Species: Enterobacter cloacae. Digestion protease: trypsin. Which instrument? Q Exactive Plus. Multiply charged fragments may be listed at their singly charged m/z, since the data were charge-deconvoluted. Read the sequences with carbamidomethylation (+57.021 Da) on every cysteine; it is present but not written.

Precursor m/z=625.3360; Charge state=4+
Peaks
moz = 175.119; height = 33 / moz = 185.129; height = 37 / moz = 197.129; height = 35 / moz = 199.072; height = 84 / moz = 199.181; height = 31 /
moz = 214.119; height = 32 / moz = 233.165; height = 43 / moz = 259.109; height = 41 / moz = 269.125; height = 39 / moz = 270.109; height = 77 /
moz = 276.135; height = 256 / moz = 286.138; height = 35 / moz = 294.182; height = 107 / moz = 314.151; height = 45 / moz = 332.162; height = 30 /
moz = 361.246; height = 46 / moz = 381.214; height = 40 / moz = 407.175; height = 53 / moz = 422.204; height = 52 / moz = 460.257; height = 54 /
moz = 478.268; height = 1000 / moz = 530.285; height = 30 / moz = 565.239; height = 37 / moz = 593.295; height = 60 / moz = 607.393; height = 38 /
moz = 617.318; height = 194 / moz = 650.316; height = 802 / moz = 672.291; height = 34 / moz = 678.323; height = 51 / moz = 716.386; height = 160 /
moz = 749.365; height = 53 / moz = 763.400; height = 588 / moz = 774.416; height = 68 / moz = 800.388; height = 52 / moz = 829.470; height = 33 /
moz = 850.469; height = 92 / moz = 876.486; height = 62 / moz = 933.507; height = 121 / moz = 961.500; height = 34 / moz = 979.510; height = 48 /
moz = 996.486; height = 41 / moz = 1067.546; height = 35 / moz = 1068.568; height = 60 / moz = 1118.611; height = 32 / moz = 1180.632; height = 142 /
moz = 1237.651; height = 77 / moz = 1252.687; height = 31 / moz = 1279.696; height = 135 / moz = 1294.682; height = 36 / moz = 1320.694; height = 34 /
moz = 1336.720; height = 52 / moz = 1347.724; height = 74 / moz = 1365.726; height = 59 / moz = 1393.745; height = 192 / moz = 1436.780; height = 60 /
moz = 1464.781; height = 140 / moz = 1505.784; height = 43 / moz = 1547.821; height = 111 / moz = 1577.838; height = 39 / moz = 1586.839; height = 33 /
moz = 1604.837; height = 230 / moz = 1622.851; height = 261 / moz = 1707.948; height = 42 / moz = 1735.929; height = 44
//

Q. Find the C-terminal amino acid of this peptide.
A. Lysine (K).

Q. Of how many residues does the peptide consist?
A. 25 residues.

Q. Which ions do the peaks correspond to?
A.
ion	m/z
AL internal	185.129
PV internal	197.129
VGG internal	214.119
b2-NH3	259.109
GDP internal	270.109
b2	276.135
IGD internal	286.138
y2	294.182
PSF-H2O internal	314.151
PSF internal	332.162
y3	381.214
b3	407.175
y4-H2O	460.257
y4	478.268
y5	593.295
y6	650.316
b6	672.291
y7	763.400
b16-H2O++	774.416
b7	800.388
y8	876.486
y9	933.507
b10	1067.546
b11	1180.632
b12	1279.696
b13	1336.720
b14	1393.745
a15	1436.780
b15	1464.781
b16-H2O	1547.821
b17-H2O	1604.837
b17	1622.851
a18	1707.948
b18	1735.929

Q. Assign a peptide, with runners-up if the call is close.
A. FQMAGHKPVALVGGATGLIGDPSFK
How sure: 99%
Other possibilities: none

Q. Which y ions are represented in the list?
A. y2, y3, y4, y5, y6, y7, y8 and y9.